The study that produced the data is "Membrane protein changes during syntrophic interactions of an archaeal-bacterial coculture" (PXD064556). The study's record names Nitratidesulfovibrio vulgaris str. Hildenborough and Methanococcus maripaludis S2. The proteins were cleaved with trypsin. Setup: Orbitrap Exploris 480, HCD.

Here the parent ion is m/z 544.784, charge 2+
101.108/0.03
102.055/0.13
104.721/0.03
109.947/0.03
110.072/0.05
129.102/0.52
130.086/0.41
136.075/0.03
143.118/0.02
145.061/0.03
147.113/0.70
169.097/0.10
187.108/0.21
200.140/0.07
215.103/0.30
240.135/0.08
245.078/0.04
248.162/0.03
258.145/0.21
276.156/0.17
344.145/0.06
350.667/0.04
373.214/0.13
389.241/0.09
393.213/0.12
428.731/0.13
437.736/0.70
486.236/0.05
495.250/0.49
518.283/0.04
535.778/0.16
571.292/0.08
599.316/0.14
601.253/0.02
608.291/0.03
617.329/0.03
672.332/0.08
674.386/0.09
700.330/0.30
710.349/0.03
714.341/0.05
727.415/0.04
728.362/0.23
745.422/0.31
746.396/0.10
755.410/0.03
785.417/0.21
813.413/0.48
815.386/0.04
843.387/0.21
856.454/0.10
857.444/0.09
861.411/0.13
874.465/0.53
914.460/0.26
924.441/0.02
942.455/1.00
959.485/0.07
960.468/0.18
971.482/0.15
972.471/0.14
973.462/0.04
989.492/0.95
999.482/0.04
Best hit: VDEARELEK (confident)
Matched intensity: 82% | Backbone bonds with an ion: 8 of 8 | Protein match: F420-dependent methylenetetrahydromethanopterin dehydrogenase (mtd, Q6M099) | Species: Methanococcus maripaludis | Neutral mass: 1087.553 Da | Peptide ends: one end was not made by the enzyme
Peaks accounted for:
b8	942.455
y8	989.492
y7²⁺	437.736
y1	147.113
y7	874.465
y1-H2O	129.102
y8²⁺	495.250
b7	813.413
y1-NH3	130.086
y6	745.422
b2	215.103
b6	700.330
a8	914.460
a2	187.108
y2-H2O	258.145
a7	785.417
y2	276.156
parent-H2O²⁺	535.778
y8-H2O	971.482
y8-NH3	972.471
y7-H2O²⁺	428.731
E immonium	102.055
y6²⁺	373.214
y7-H2O	856.454
y3	389.241
y7-NH3	857.444
y5	674.386
a6	672.332
b3	344.145
y6-H2O	727.415
y4	518.283
int. DE	245.078
b6²⁺	350.667
K immonium	101.108
b8-H2O	924.441